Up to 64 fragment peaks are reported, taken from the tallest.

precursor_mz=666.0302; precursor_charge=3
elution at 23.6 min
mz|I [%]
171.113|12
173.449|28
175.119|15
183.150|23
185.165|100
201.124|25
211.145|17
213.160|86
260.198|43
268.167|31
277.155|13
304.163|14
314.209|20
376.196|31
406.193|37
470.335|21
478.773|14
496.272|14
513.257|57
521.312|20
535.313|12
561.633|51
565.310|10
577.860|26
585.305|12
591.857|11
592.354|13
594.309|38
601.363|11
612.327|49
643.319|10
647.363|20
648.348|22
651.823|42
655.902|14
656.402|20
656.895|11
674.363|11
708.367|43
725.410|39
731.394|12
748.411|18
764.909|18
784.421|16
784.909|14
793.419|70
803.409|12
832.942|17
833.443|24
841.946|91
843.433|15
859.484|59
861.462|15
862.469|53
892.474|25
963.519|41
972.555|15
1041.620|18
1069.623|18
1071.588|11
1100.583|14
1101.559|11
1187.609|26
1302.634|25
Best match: LVTPGLIDSHTHLVHGGSR
Confidence: very high
Modifications: none
Formula: C87H142N28O26
Intensity explained: 63%
Bonds covered: 15 of 18
Protein match: Imidazolonepropionase (hutI, Q8RFG1)
Species: Fusobacterium nucleatum
Residues whose order the peaks leave open: L1-V2, G16-S18
Annotated peaks: {"185.165": "a2", "841.946": "y16^2", "213.160": "b2", "793.419": "y15^2", "513.257": "y5", "862.469": "y8", "561.633": "y16^3", "612.327": "y6", "708.367": "y13^2", "651.823": "y12^2", "963.519": "y9", "725.410": "y7", "594.309": "y11^2", "376.196": "y4", "268.167": "PGL internal", "1187.609": "y11", "201.124": "VT internal", "892.474": "y17^2", "1302.634": "y12", "833.443": "y16-H2O^2 M+1", "314.209": "b3", "764.909": "y14^2", "832.942": "y16-H2O^2", "784.421": "y15-H2O^2", "175.119": "y1", "784.909": "y15-NH3^2", "1100.583": "y10", "171.113": "GL internal", "585.305": "y11-H2O^2"}

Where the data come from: Organism: Fusobacterium nucleatum subsp. nucleatum ATCC 23726. The study maps the RNA landscape of Fusobacterium nucleatum and tests the regulatory sRNA FoxI by proteomics. Total protein or outer membrane fractions were analysed from bacteria carrying an empty vector, a FoxI overexpression plasmid, or a plasmid expressing the mutant FoxI-3C, with a gel region of interest analysed. Experimental condition: strain: ATCC 23726. Enzyme used for proteolysis: trypsin. Recorded with HCD fragmentation (instrument: Orbitrap Fusion).